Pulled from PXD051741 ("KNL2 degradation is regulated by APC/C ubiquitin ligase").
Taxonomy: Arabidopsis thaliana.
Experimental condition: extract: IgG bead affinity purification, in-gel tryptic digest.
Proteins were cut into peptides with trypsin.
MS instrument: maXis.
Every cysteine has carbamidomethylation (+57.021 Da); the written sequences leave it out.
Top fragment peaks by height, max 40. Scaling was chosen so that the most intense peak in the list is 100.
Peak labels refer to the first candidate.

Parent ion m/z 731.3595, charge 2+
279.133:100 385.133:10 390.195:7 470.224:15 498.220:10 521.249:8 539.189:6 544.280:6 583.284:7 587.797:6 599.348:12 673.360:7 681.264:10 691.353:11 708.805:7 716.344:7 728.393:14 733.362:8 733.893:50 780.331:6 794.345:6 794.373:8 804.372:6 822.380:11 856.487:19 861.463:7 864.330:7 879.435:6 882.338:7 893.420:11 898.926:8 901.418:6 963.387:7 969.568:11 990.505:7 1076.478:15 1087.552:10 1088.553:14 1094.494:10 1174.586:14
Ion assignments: 521.249 -> y4+ | 691.353 -> y6+ +GL | 861.463 -> y8+ +GL | 990.505 -> y9+ +E | 1087.552 -> y10+ +P | 544.280 -> y10++ | 1174.586 -> y11+ +S | 587.797 -> y11++
Putative peptide: WTSPEGLGLSVCR (prob. 90%)
Chemical formula: C63H100N18O20S
Precursor mass error: -2.6 ppm
Cleavages seen: 6 of 12
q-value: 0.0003
Precursor neutral mass: 1460.704 Da